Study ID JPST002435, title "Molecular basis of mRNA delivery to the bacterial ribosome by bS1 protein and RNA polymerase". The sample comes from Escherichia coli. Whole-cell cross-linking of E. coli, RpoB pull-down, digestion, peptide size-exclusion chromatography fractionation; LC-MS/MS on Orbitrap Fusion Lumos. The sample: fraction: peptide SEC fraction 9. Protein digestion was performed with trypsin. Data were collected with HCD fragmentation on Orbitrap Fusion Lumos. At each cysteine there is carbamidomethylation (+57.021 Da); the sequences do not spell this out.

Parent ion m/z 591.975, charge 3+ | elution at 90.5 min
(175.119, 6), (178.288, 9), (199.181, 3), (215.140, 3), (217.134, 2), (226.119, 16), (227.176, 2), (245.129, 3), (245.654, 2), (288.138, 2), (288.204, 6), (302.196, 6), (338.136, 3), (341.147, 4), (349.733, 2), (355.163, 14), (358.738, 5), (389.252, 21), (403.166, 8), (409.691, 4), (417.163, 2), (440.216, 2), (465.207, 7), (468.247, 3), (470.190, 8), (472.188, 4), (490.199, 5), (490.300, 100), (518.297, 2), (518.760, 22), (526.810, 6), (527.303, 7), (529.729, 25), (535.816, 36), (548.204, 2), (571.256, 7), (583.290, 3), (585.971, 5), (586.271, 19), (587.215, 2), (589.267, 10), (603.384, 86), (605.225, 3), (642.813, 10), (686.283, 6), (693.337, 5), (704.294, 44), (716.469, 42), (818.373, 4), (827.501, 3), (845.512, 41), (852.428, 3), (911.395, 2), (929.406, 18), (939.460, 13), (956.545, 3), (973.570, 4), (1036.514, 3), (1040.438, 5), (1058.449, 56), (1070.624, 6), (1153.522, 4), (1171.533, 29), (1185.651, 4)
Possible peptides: {"VGMDSVDPQELITTLR": "very high"}
Mods: none
Calculated monoisotopic mass: 1772.8978 Da
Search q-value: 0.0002
Observed mass: 1772.903 Da
Order not shown by the fragments: V1-M3
Ions assigned:
- y1, 175.119
- int(LI-CO), 199.181
- int(IT), 215.140
- int(PQ), 226.119
- int(LI), 227.176
- y4++, 245.654
- b3, 288.138
- y2, 288.204
- y5++, 302.196
- int(DPQ), 341.147
- y6-H2O++, 349.733
- int(PQE), 355.163
- y6++, 358.738
- y3, 389.252
- b4, 403.166
- int(DSVD), 417.163
- int(VDPQ), 440.216
- int(PQEL), 468.247
- int(DPQE), 470.190
- b5-H2O, 472.188
- b5, 490.199
- y4, 490.300
- y9-H2O++, 526.810
- y9-NH3++, 527.303
- y9++, 535.816
- b6-H2O, 571.256
- precursor-H2O+++, 585.971
- b6, 589.267
- y5, 603.384
- b7-H2O, 686.283
- b7, 704.294
- y6, 716.469
- y7-H2O, 827.501
- y7, 845.512
- b9-H2O, 911.395
- b9, 929.406
- y8-NH3, 956.545
- y8, 973.570
- b10-H2O, 1040.438
- b10, 1058.449
- y9, 1070.624
- b11-H2O, 1153.522
- b11, 1171.533
- y10, 1185.651